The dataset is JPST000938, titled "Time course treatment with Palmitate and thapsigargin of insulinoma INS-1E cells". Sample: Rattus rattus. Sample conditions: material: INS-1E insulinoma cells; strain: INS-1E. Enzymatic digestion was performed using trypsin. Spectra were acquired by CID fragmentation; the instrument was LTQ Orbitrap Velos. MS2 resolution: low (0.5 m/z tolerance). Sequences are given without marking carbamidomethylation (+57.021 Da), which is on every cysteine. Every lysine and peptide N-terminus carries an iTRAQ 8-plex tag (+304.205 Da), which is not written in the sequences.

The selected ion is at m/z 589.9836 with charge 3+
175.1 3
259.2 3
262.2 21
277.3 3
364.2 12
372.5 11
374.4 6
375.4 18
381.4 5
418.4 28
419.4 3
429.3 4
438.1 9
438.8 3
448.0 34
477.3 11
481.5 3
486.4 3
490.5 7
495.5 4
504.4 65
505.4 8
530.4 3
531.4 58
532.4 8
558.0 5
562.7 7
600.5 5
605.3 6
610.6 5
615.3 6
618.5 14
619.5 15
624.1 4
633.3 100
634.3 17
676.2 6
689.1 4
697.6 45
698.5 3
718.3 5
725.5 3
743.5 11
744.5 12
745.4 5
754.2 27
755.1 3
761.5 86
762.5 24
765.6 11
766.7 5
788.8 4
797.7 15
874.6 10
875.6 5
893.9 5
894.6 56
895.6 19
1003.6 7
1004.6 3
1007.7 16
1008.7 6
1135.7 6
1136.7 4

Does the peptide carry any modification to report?
Yep: oxidation on M4.

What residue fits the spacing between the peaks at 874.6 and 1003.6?
That is a gap of 129.0, so it matches glutamate (E) (residue mass 129.0).

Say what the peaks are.
175.1 y1, 262.2 y2, 375.4 y3, 504.4 y4, 761.5 y6, 381.4 y6++, 874.6 y7, 438.1 y7++, 1003.6 y8, 619.5 y10++, 418.4 b1, 531.4 b2, 618.5 b3, 765.6 b4, 894.6 b5, 448.0 b5++, 1007.7 b6, 1135.7 b7, 697.6 b9++, 754.2 b10++, 797.7 b11++, 486.4 y4-H2O, 615.3 y5-H2O, 743.5 y6-H2O, 744.5 y6-NH3, 372.5 y6-H2O++, 600.5 b3-H2O, 633.3 y5 or b8++, 419.4 b1 isotope, 505.4 y4 isotope, 532.4 b2 isotope, 745.4 y6-NH3 isotope, 762.5 y6 isotope, 766.7 b4 isotope, 875.6 y7 isotope, 895.6 b5 isotope, 1004.6 y8 isotope, 1008.7 b6 isotope, 1136.7 b7 isotope

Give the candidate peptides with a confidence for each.
LLSM[+15.9949]ELQEELSR
P(correct): 99%

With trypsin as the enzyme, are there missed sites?
It has none.